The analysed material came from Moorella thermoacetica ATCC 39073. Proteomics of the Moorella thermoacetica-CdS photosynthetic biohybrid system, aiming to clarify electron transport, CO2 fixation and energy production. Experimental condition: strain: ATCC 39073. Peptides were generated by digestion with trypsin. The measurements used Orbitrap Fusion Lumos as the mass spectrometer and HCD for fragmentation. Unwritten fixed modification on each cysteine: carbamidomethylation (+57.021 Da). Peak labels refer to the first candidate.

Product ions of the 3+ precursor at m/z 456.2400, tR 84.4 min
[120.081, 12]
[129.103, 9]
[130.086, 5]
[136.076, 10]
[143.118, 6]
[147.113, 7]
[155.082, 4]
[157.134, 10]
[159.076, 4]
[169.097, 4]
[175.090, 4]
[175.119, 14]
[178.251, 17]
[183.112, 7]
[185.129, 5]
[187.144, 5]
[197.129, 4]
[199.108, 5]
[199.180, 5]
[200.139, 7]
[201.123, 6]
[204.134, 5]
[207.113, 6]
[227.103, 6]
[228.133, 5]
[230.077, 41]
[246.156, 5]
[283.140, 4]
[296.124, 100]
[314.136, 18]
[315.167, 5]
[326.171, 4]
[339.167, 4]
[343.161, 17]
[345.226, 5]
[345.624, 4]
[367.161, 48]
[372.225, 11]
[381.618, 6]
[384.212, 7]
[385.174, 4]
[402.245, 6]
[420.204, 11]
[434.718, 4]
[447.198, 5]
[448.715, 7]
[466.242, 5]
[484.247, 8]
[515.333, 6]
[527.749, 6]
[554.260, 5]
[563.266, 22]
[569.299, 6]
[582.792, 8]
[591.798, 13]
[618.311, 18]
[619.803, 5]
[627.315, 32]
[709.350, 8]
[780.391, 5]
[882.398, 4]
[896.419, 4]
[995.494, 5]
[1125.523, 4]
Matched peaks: 147.113 [y1 +K], 204.134 [y2 +G], 372.225 [y4 +PA], 591.798 [y12²⁺], 627.315 [y13²⁺ +A], 185.129 [b2 +IA], 896.419 [b9], 995.494 [b10 +V], 129.103 [y1-H2O], 130.086 [y1-NH3], 582.792 [y12-H2O²⁺], 618.311 [y13-H2O²⁺], 157.134 [a2], 120.081 [imm(F)]
Leading candidate: IAALGLFDGVPAGK, carrying a calcium ion in place of two protons (+37.947 Da) at an undetermined site
How sure: possible, 40%
Precursor neutral mass: 1365.698 Da